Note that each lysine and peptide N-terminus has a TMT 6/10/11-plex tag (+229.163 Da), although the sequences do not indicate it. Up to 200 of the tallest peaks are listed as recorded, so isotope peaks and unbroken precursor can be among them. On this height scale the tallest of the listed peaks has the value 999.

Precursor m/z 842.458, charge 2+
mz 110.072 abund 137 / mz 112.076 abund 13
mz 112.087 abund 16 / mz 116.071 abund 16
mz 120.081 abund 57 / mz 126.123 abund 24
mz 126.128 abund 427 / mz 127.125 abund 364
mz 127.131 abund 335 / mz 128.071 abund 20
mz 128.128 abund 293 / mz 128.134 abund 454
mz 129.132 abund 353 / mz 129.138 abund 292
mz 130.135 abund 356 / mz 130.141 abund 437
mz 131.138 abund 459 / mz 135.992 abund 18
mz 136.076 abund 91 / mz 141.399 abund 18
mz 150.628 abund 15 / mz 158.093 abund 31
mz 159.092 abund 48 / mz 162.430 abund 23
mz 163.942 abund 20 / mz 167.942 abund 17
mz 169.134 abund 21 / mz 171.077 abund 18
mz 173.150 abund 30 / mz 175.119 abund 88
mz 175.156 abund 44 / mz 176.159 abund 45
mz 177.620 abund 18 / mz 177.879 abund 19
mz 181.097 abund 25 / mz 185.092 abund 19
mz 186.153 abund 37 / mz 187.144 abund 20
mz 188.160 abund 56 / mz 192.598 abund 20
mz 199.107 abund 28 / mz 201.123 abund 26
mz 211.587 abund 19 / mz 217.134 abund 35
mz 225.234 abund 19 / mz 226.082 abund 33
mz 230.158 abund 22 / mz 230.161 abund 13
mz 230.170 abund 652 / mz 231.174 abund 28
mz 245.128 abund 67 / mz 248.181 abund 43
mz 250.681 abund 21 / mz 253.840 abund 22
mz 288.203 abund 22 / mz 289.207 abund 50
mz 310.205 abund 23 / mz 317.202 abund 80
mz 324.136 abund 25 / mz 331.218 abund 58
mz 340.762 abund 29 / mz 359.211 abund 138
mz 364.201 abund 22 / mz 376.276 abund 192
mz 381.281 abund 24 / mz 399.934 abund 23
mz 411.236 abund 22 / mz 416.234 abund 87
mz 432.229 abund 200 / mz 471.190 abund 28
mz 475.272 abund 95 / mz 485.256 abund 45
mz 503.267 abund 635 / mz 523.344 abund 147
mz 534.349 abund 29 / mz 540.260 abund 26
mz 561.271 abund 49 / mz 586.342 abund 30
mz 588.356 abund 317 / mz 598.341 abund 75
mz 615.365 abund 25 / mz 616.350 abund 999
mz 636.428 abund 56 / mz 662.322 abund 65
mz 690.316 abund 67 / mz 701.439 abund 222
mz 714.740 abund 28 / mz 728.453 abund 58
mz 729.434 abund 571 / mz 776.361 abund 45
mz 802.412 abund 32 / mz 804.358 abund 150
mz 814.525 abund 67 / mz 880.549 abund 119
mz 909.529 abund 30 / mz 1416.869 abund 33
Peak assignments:
376.28	y1
523.34	y2
636.43	y3
880.55	y5
317.20	b1
432.23	b2
561.27	b3
690.32	b4
804.36	b5
289.21	a1
662.32	a4
776.36	a5
120.08	imm(F)
230.17	tag ion
126.12	reporter ion
126.13	reporter ion
127.13	reporter ion
127.13	reporter ion
128.13	reporter ion
128.13	reporter ion
129.13	reporter ion
129.14	reporter ion
130.14	reporter ion
130.14	reporter ion
131.14	reporter ion
231.17	tag ion M+1
Top candidate: SDQ(deam)ENPFIFK
Match confidence: 0.99
Elemental formula: C72[13C]8H120N14[15N]2O23
Theoretical neutral mass: 1682.8921 Da
Intensity explained: 53%
Backbone bonds with an ion: 8 of 9
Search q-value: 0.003
Precursor neutral mass: 1682.901 Da
Order not fixed by the main ion series: P6-F7

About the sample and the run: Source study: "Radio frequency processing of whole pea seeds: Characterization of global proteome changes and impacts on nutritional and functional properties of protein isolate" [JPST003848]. Sampled organism(s): Lathyrus oleraceus subsp. oleraceus. Sample details: material: seed protein isolate. Protease used: trypsin. Spectra from Q Exactive, fragmentation method HCD.